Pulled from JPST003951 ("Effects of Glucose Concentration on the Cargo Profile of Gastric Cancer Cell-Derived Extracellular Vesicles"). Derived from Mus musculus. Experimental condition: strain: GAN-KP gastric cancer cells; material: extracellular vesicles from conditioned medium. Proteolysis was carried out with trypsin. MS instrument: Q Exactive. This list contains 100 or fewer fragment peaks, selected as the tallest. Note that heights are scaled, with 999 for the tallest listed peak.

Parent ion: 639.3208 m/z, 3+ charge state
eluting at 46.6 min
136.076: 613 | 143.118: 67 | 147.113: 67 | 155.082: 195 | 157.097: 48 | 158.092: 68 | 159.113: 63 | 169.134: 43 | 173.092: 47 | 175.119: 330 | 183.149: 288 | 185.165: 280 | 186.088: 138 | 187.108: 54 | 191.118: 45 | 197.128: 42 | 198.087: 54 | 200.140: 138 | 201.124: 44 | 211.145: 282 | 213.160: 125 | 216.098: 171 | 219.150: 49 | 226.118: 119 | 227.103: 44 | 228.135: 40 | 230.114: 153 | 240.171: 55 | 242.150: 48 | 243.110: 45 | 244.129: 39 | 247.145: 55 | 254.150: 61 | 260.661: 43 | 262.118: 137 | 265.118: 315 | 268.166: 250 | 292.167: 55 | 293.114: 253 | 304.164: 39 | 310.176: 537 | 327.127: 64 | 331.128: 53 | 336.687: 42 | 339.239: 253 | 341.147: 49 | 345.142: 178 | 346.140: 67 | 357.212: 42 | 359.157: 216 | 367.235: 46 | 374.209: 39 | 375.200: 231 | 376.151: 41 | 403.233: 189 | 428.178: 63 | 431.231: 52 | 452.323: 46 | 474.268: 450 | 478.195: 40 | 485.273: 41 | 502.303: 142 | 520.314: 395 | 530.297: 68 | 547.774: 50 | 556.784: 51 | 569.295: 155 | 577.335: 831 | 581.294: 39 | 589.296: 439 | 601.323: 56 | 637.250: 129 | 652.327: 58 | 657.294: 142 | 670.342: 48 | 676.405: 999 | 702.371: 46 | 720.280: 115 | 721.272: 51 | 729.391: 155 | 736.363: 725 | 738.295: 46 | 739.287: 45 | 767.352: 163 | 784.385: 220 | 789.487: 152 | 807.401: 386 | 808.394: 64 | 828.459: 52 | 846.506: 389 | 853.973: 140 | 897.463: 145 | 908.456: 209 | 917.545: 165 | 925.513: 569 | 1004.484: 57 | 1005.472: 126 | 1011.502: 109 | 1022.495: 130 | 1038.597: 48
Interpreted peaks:
mz,ion
147.11,y1
310.18,y2
520.31,y4
260.66,y4++
577.34,y5
676.41,y6
789.49,y7
846.51,y8
917.55,y9
293.11,b2
637.25,b5
738.30,b6
292.17,y2-H2O
502.30,y4-H2O
376.15,b3-H2O
720.28,b6-H2O
721.27,b6-NH3
265.12,a2
242.15,int. AGI
243.11,int. NAG
254.15,int. VGP
268.17,int. GPL
327.13,int. TQD-H2O
341.15,int. ETQ-H2O
345.14,int. TQD
359.16,int. ETQ
367.24,int. IVGP
374.21,int. PLY
431.23,int. GPLY
478.20,int. DTFN
136.08,imm Y
Sequence: YETQDTFNAGIVGPLYK, 99%
PTMs: none | Calculated monoisotopic mass: 1914.9363 Da | Matched intensity: 41% | Protein: Prominin-1 (Prom1, O54990) | Position in protein: 41-57 | Protein's organism: Mus musculus | Neutral mass: 1914.941 Da | Residues the ladder does not order: Y1-E2, T3-D5, F7-N8, P14-L15